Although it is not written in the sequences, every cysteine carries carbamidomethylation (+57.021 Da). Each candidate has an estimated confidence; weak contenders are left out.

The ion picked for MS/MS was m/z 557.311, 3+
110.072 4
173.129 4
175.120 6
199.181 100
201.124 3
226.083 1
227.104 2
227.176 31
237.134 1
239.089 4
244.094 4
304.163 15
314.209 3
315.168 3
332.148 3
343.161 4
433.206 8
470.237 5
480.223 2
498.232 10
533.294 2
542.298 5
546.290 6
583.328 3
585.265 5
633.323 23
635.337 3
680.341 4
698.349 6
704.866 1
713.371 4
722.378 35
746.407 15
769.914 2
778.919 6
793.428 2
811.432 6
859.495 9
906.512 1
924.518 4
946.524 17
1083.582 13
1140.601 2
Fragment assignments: [(110.072, "imm(H)"), (173.129, "int LS-CO"), (175.120, "y1+"), (199.181, "a2+"), (201.124, "int LS"), (227.176, "b2+"), (237.134, "int VH"), (304.163, "y2+"), (314.209, "b3+"), (433.206, "y3+"), (533.294, "y9-H2O++"), (542.298, "y9++"), (546.290, "y4+"), (633.323, "y5+"), (713.371, "y13-H2O++"), (722.378, "y13++"), (746.407, "y6+"), (769.914, "y14-H2O++"), (778.919, "y14++"), (793.428, "b8-H2O+"), (811.432, "b8+"), (859.495, "y7+"), (906.512, "b9-H2O+"), (924.518, "b9+"), (946.524, "y8+"), (1083.582, "y9+")]
Plausible peptides:
1) LLSSSVHSLLSLEER (99%)
Modifications: none
Molecular formula: C72H124N20O25
Matched intensity: 84%
Bonds covered: 12 of 14
Protein match: Zinc finger CCHC domain-containing protein 14 (ZCCHC14, Q8WYQ9)
Position in protein: 525-539
Taxon: Homo sapiens
Neutral mass: 1668.911 Da

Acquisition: Derived from Homo sapiens. Enzymatic digestion was performed using trypsin. Fragmented by HCD.